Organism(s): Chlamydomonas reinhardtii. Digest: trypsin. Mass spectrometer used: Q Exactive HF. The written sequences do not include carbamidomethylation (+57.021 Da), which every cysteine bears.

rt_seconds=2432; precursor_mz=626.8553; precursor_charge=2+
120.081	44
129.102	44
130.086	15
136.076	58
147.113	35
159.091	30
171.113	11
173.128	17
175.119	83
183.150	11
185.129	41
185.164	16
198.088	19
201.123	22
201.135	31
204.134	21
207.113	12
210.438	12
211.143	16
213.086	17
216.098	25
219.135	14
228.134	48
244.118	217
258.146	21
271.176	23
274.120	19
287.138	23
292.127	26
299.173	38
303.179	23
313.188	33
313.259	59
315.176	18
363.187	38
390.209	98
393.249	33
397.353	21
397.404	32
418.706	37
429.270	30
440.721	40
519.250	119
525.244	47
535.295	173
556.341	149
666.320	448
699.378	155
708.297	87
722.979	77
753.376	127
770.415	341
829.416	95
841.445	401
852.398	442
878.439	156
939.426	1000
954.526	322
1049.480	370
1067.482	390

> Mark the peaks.
y1 +R 175.119, y7 699.378, y8 +A 770.415, y9 +A 841.445, b2 +GL 171.113, b3 +G 228.134, b4 +A 299.173, y2-NH3 287.138, a4 271.176, int. GALA 313.188

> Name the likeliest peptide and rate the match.
1. GLGALAAAAGVPER (confidence 99%)

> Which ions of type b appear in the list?
b2, b3 and b4.

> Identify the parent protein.
Nuclear pore complex protein Nup85 (CHLRE_08g383650v5, A0A2K3DI91), residues 825 to 838.